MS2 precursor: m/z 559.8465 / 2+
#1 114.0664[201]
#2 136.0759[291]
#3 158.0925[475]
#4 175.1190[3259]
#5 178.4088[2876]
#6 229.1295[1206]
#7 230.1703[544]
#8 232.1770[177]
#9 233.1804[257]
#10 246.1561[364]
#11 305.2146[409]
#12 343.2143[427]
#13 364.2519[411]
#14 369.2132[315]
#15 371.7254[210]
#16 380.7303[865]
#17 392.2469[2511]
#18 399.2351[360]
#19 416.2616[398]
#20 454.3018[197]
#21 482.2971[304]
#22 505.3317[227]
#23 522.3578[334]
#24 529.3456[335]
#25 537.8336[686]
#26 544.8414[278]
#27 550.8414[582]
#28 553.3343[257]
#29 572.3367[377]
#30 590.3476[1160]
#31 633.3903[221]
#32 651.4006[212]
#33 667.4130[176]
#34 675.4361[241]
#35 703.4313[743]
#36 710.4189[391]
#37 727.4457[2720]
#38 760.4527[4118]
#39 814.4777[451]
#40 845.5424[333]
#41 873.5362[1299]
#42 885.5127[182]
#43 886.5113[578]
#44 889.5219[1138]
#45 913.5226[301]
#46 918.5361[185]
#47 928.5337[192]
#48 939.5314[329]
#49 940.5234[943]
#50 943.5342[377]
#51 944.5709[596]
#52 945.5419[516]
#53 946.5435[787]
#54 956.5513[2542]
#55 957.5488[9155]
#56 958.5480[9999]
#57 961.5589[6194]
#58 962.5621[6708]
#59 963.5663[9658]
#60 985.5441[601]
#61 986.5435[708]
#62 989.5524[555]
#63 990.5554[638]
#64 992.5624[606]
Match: (tmtpro)-SPTLGIAR [0.99]
Modifications: a TMTpro tag on the N-terminus; Chemical formula: C43[13C]7H88N12[15N]2O14; Calculated monoisotopic mass: 1117.6780 Da; Bond coverage: 6 of 7; From protein: Cell division cycle-associated protein 3 (CDCA3, Q99618); Position in protein: 68-75
What each peak is:
- y1-NH3, 158.0925
- y1, 175.1190
- y2-NH3, 229.1295
- y2, 246.1561
- cleaved tag, 305.2146
- a1, 364.2519
- int. PTLG, 369.2132
- b1, 392.2469
- y4-NH3, 399.2351
- y4, 416.2616
- int. PTLGI, 482.2971
- y5, 529.3456
- precursor-H2O++, 550.8414
- int. PTLGIA, 553.3343
- b3-H2O, 572.3367
- b3, 590.3476
- a4, 675.4361
- b4, 703.4313
- y7-NH3, 710.4189
- y7, 727.4457
- b5, 760.4527
- a6, 845.5424
- b6, 873.5362
- b7, 944.5709

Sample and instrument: Source organism: Homo sapiens. Sample conditions: strain: HCT116; material: cell lysate; extract: soluble fraction after 48-58 °C heat gradient; multiplexed treatments: water control, O-acetyl-ADP-ribose, ADP-ribose, nicotinamide, NAD, AMP (1 mM each). The protein sample was treated with trypsin for digestion. Peptides were fragmented with HCD and the spectra were recorded on Orbitrap Fusion Lumos.